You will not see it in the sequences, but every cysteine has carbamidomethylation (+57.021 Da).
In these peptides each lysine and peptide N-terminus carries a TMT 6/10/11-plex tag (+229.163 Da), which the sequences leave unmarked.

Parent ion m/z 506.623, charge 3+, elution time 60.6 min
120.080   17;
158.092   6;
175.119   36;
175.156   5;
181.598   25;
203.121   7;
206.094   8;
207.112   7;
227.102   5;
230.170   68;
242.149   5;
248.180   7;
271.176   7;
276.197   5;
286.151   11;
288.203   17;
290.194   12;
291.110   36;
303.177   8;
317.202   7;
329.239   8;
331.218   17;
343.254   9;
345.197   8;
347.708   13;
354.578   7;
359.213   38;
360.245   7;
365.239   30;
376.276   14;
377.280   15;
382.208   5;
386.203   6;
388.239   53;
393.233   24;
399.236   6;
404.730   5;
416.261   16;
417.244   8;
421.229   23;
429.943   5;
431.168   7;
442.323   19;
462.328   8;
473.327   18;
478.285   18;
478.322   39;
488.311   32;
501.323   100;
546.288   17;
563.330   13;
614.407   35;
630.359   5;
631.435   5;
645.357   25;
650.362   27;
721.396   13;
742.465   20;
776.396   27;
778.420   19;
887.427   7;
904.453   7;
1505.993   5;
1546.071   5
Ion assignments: 175.119 is y1 +R, 288.203 is y2 +L, 417.244 is y3 +E, 546.288 is y4 +E, 645.357 is y5 +V, 776.396 is y6 +M, 904.453 is y7 +Q, 317.202 is b1 +S, 388.239 is b2 +A, 501.323 is b3 +L, 614.407 is b4 +L, 742.465 is b5 +Q, 158.092 is y1-NH3, 271.176 is y2-NH3, 399.236 is y3-H2O, 887.427 is y7-NH3, 360.245 is a2, 473.327 is a3, 230.170 is cleaved tag
Rank 1: SALLQMVEELR
How sure: 99%
Intensity explained: 43%; Order not shown by the fragments: none

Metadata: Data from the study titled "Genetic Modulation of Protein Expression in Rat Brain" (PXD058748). The analysed material came from Rattus norvegicus. Sample details: material: whole brain. Digestion enzyme: trypsin. Measured on Orbitrap Fusion (HCD).